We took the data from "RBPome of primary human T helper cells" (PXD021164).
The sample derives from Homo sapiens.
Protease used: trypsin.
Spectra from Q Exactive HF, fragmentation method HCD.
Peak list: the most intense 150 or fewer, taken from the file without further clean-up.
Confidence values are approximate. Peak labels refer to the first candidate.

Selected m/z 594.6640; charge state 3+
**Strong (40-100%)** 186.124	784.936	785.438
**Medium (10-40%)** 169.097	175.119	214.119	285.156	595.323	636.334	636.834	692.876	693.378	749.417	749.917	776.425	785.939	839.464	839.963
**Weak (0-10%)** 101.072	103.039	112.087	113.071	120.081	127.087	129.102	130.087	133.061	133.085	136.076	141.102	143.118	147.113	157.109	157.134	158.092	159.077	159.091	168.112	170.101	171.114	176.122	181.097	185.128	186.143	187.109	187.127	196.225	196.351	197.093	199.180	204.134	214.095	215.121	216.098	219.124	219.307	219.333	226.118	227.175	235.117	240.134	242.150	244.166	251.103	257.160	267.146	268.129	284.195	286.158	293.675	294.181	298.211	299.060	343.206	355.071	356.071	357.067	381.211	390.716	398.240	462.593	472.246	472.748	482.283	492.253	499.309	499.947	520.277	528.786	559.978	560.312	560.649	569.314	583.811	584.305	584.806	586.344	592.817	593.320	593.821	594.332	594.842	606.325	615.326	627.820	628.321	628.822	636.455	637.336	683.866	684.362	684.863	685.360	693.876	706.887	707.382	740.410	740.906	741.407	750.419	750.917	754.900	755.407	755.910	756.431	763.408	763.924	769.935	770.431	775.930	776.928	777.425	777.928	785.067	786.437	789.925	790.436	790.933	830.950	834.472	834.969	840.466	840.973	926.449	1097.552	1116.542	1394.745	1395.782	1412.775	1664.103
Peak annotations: 175.119 = y1 +R, 499.309 = y4 +PAR, 586.344 = y5 +S, 293.675 = y5²⁺, 390.716 = y6²⁺ +H(cam), 472.246 = y7²⁺ +Y, 528.786 = y8²⁺ +L, 592.817 = y9²⁺ +Q, 636.334 = y10²⁺ +S, 692.876 = y11²⁺ +L, 749.417 = y12²⁺ +L, 499.947 = y12³⁺, 784.936 = y13²⁺ +A, 834.472 = y14²⁺ +V, 214.119 = b2 +NV, 285.156 = b3 +A, 398.240 = b4 +L, 157.109 = y1-H2O, 158.092 = y1-NH3, 482.283 = y4-NH3, 569.314 = y5-NH3, 520.277 = y8-NH3²⁺, 583.811 = y9-H2O²⁺, 584.305 = y9-NH3²⁺, 627.820 = y10-NH3²⁺, 683.866 = y11-H2O²⁺, 684.362 = y11-NH3²⁺, 740.410 = y12-H2O²⁺, 740.906 = y12-NH3²⁺, 775.930 = y13-H2O²⁺, 776.425 = y13-NH3²⁺, 197.093 = b2-NH3, 267.146 = b3-H2O, 268.129 = b3-NH3, 381.211 = b4-NH3, 186.124 = a2, 257.160 = a3, 141.102 = int(PA-CO), 143.118 = int(VA-CO), 157.134 = int(AL-CO), 169.097 = int(PA), 171.114 = int(VA), 185.128 = int(AL), 199.180 = int(LL-CO), 216.098 = int(SQ), 227.175 = int(LL), 242.150 = int(QL), 284.195 = int(VAL), 298.211 = int(ALL), 101.072 = immonium Q, 112.087 = immonium R-NH3, 136.076 = immonium Y, 170.101 = int(PA)+i, 176.122 = y1+i, 187.127 = a2+i, 215.121 = b2+i, 286.158 = b3+i, 472.748 = y7²⁺+i, 584.806 = y9-NH3²⁺+i, 593.320 = y9²⁺+i, 593.821 = y9²⁺+2i, 628.321 = y10-NH3²⁺+i, 628.822 = y10-NH3²⁺+2i, 636.834 = y10²⁺+i, 637.336 = y10²⁺+2i, 684.863 = y11-NH3²⁺+i, 685.360 = y11-NH3²⁺+2i, 693.378 = y11²⁺+i, 693.876 = y11²⁺+2i, 741.407 = y12-NH3²⁺+i, 749.917 = y12²⁺+i, 750.419 = y12²⁺+2i, 750.917 = y12²⁺+3i, 776.928 = y13-NH3²⁺+i, 777.425 = y13-NH3²⁺+2i, 777.928 = y13-NH3²⁺+3i, 785.438 = y13²⁺+i, 785.939 = y13²⁺+2i, 786.437 = y13²⁺+3i, 834.969 = y14²⁺+i
Top candidate: NVALLSQLYH(cam)SPARR
Assignment confidence: 0.90
Error: +0.3 ppm
Backbone bonds with an ion: 12 of 14
Taxon: Homo sapiens
Residues whose order the peaks leave open: P12-R14